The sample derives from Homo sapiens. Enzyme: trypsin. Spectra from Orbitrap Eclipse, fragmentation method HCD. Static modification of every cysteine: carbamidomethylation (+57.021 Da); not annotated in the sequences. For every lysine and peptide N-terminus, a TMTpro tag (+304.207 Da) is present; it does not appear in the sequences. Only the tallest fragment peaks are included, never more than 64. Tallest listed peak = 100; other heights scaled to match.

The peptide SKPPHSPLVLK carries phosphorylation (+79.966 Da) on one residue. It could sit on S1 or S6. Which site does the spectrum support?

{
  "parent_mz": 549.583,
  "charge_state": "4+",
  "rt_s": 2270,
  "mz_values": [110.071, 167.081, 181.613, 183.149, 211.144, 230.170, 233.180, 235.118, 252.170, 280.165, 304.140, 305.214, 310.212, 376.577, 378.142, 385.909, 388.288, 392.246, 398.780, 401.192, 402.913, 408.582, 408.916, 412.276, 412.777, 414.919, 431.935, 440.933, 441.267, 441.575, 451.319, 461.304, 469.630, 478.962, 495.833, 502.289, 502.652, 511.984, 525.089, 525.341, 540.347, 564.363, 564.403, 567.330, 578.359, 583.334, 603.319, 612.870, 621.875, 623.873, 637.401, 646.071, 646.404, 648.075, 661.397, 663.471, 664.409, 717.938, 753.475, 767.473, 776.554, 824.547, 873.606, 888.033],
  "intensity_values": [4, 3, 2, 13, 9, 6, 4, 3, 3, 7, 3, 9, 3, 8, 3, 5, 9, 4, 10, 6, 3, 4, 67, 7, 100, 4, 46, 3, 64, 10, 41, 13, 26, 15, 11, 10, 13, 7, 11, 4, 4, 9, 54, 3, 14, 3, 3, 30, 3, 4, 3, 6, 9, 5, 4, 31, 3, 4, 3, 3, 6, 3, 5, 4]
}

ion(s): b2(2+) at 412.777, b3(2+) at 461.304 and b5(2+) at 578.359 | fits: S6 | does not fit: S1. The site is S6, and the peptide is written SKPPHS(+79.97)PLVLK.

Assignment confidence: high, 99%
Peak annotations:
451.319	y1
564.403	y2
663.471	y3
776.554	y4
873.606	y5
392.246	b1
824.547	b2
412.777	b2(2+)
461.304	b3(2+)
578.359	b5(2+)
385.909	b5(3+)
441.575	b6(3+)
540.347	y7-H3PO4(2+)
637.401	y9-H3PO4(2+)
612.870	b6-H3PO4(2+)
661.397	b7-H3PO4(2+)
717.938	b8-H3PO4(2+)
767.473	b9-H3PO4(2+)
525.089	prec-H3PO4(4+)
183.149	internal PL-CO
211.144	internal PL
235.118	internal PH
310.212	internal PLV
378.142	internal S(+79.97)PL
110.071	imm(H)
305.214	intact tag
525.341	prec-H3PO4(4+) iso1